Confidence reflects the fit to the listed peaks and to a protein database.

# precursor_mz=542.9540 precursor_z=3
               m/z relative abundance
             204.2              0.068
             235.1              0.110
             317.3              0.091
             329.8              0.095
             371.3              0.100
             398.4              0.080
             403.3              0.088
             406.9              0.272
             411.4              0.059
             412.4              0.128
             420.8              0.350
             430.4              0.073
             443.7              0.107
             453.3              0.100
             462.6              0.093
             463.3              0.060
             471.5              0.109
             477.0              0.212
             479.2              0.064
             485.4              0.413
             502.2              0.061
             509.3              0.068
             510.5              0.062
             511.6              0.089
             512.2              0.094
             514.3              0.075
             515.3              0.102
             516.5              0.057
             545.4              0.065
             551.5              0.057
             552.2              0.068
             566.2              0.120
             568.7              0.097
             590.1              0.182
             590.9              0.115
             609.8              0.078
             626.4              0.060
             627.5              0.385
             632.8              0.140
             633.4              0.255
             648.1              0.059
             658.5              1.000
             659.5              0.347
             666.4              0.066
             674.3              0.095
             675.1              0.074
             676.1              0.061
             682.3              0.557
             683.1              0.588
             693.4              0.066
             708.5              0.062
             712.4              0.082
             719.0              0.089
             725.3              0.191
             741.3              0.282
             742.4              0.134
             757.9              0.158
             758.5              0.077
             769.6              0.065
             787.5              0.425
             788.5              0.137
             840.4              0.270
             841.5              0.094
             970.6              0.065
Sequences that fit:
#1 DFNHINVELS(+27.99)LLGK: 90%
Formula: C73H115N19O23 | Calculated mass: 1625.8413 Da | Mass error: -0.7 ppm | Share of listed intensity explained: 53% | Bond coverage: 10 of 13 | Precursor neutral mass: 1625.840 Da | Order not fixed by the main ion series: D1-F2, N3-H4, G13-K14
Fragment matches:
| m/z | ion |
|---|---|
| 204.2 | y2 +GK |
| 317.3 | y3 +L |
| 430.4 | y4 +L |
| 545.4 | y5 +S(+27.99) |
| 658.5 | y6 +L |
| 329.8 | y6^2 |
| 787.5 | y7 +E |
| 443.7 | y8^2 +V |
| 683.1 | y12^2 |
| 514.3 | b4 |
| 627.5 | b5 +I |
| 741.3 | b6 +N |
| 371.3 | b6^2 |
| 840.4 | b7 +V |
| 420.8 | b7^2 |
| 485.4 | b8^2 +E |
| 712.4 | b12^2 |
| 235.1 | a2 |
| 659.5 | y6 iso1 |
| 742.4 | b6 iso1 |
| 788.5 | y7 iso1 |
| 841.5 | b7 iso1 |

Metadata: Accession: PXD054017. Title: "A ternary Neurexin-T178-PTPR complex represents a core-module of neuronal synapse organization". Species listed for the study: Mus musculus and Rattus norvegicus. Sample details: material: brain membrane fraction; treatment: affinity purification with anti-GBRG2; method: Orbitrap Elite, CID top10. Digestion enzyme: trypsin. Expect fragment mass errors of up to 0.5 m/z.